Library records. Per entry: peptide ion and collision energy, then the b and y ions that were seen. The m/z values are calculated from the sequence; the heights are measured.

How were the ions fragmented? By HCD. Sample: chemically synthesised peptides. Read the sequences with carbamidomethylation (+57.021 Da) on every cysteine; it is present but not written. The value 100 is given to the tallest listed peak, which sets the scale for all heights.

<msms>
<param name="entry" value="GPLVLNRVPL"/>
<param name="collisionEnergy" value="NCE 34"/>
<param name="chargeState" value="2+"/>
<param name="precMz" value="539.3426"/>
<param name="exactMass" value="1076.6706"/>
<masses>711.4512 810.5196 229.1547 155.0815 268.1656 598.3671 750.4621 849.5305 923.6036 367.2340 484.3242 375.7347 132.1019 480.3181 510.8318 328.2231</masses>
<heights>100 68 67 51 46 38 34 30 29 10 6 4 3 2 2 1</heights>
<annotation>"y6" "y7" "y2" "b2" "b3" "y5" "b7" "b8" "y8" "b4" "y4" "b7++" "y1" "b5" "y9++" "y3"</annotation>
</msms>

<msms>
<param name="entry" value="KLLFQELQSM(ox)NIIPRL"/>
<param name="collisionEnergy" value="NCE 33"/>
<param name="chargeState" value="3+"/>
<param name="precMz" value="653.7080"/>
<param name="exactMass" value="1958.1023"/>
<masses>385.2558 498.3398 725.4669 611.4239 759.4399 872.5240 355.2704 502.3388 959.5342 630.3973 1000.5826 288.2030 242.1863 1087.5929 380.2236 436.7548 544.3110 132.1019 315.7023 193.1315 500.7949 617.8287 674.8501</masses>
<heights>100 82 35 20 20 16 15 10 10 7 7 6 5 5 4 3 3 2 2 1 1 1 1</heights>
<annotation>"y3" "y4" "y6" "y5" "b6" "b7" "b3" "b4" "y8" "b5" "b8" "y2" "b2" "y9" "b6++" "y7++" "b9++" "y1" "b5++" "y3++" "b8++" "b10++" "b11++"</annotation>
</msms>

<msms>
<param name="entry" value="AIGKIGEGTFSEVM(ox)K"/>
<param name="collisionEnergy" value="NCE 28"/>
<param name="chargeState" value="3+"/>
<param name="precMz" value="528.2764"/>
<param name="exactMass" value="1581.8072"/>
<masses>699.8503 609.2913 185.1284 756.3597 522.2592 378.6835 294.1482 393.2166 827.4622 726.4145 1100.4928 147.1128 914.4288 1213.5769 305.1493 607.2921 669.3930 671.3396 414.2347 429.2073 483.3289 857.4073</masses>
<heights>100 30 21 19 17 9 7 7 7 5 5 4 4 3 2 2 2 2 1 1 1 1</heights>
<annotation>"y13++" "y5" "b2" "y6" "y4" "y6++" "y2" "y3" "b9" "b8" "y10" "y1" "y8" "y11" "y5++" "y11++" "b7" "y12++" "b9++" "y7++" "b5" "y7"</annotation>
</msms>

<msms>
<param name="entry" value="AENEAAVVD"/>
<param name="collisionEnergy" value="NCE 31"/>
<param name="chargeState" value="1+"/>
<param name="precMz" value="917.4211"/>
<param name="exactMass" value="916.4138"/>
<masses>315.1299 586.2467 515.2096 444.1725 685.3151 201.0870 233.1132</masses>
<heights>100 70 41 29 24 23 12</heights>
<annotation>"b3" "b6" "b5" "b4" "b7" "b2" "y2"</annotation>
</msms>

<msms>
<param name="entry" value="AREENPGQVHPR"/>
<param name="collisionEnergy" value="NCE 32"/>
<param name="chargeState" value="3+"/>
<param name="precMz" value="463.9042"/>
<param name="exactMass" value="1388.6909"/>
<masses>600.2736 508.2990 272.1717 409.2306 636.3576 693.3791 754.3478 882.4064 175.1190 395.7196 486.2307 205.1190 377.6776 981.4749 228.1455 254.6532 300.6404 349.1668 790.4318 441.7068 347.1932 452.7410 697.3264</masses>
<heights>100 43 39 38 33 24 23 20 18 15 15 12 11 6 4 4 4 4 4 3 2 2 2</heights>
<annotation>"b5" "y4" "y2" "y3" "y5" "y6" "b7" "b8" "y1" "y7++" "b4" "y3++" "b7++" "b9" "b2" "y4++" "b5++" "b6++" "y7" "b8++" "y6++" "y8++" "b6"</annotation>
</msms>

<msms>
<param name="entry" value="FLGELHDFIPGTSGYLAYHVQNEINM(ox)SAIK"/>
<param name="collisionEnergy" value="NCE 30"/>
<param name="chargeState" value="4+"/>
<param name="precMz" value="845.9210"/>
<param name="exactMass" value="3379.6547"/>
<masses>1072.5463 959.4622 812.3937 770.3792 1155.0652 983.9882 1027.5043 817.8961 873.9458 874.4381 1106.5388 1035.5139 955.4775 679.3444 1163.5725 261.1598 817.4037 697.3668 700.3536 781.8852 1078.5360 1262.6409 147.1128 260.1969 1078.0281 1399.6998 418.2660 792.4284 331.2340 406.7005 480.2347 921.4710 467.2381 560.3079 585.3031</masses>
<heights>100 77 41 37 33 24 24 18 18 18 18 16 15 14 14 12 11 10 10 10 10 10 9 9 9 7 6 4 3 3 3 3 2 2 2</heights>
<annotation>"b9" "b8" "b7" "y21+++" "y21++" "y17++" "y18++" "b15++" "y15++" "b16++" "y20++" "y9" "y16++" "y6" "y10" "b2" "y14++" "b6" "y12++" "y13++" "y29+++" "y11" "y1" "y2" "y19++" "y12" "y4" "y7" "y3" "b7++" "b8++" "y8" "y12+++" "b5" "b10++"</annotation>
</msms>

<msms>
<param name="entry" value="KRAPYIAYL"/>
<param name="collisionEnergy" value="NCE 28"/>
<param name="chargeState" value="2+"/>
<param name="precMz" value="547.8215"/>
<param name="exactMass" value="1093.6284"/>
<masses>800.4777 295.1652 482.2742 729.4406 400.7425 963.5411 616.3566 132.1019 365.2239 366.2024 285.2033 308.6819 356.2405 966.5407</masses>
<heights>100 63 53 38 37 18 11 9 9 4 2 2 2 1</heights>
<annotation>"b7" "y2" "b8++" "b6" "b7++" "b8" "b5" "y1" "b6++" "y3" "b2" "b5++" "b3" "y8"</annotation>
</msms>